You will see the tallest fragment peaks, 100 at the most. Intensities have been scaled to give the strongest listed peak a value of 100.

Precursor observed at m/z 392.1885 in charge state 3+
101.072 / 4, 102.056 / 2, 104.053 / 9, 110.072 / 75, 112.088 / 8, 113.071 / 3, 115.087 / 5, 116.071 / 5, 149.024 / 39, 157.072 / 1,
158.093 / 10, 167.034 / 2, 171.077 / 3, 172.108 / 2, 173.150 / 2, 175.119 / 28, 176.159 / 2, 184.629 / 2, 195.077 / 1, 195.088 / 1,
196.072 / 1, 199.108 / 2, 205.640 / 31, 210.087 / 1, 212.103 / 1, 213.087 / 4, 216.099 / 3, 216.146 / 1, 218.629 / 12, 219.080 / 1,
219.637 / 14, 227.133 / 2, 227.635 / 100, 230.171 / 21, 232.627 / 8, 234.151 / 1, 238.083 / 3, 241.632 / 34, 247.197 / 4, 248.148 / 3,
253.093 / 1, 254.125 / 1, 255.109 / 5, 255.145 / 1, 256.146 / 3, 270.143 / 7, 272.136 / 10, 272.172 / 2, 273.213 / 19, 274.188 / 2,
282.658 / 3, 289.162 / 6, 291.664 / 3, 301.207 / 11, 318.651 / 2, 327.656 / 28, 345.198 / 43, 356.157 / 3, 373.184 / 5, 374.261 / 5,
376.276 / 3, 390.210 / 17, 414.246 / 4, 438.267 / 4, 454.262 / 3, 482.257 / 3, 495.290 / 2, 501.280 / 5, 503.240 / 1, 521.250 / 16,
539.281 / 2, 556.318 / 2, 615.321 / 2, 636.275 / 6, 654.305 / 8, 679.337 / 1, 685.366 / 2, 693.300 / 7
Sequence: (tmt)-DHGDMTNR, probability 99%
Mods: a TMT 6/10/11-plex tag on the N-terminus
Molecular formula: C43[13C]4H76N15[15N]O17S
Calculated monoisotopic mass: 1173.5400 Da
Error: +3.2 ppm
From protein: Pre-mRNA-processing-splicing factor 8 (Prpf8, Q99PV0)
Taxon: Mus musculus
Order not shown by the fragments: none
Peaks accounted for:
104.053  imm M
110.072  imm H
112.088  imm R-NH3
158.093  y(1)-NH3
175.119  y(1)
195.088  HG internal
216.099  TN internal
230.171  tag ion
232.627  b(2)-H2O++
241.632  b(2)++
270.143  b(3)++
272.136  y(2)-NH3
289.162  y(2)
318.651  b(4)-H2O++
327.656  b(4)++
345.198  b(1)
373.184  y(3)-NH3
390.210  y(3)
454.262  a(2)
482.257  b(2)
503.240  y(4)-H2O
521.250  y(4)
539.281  b(3)
636.275  y(5)
654.305  b(4)
693.300  y(6)

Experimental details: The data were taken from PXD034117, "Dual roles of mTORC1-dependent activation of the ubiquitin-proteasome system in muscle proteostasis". Derived from Mus musculus. The digesting enzyme was trypsin. These spectra were measured on Q Exactive HF.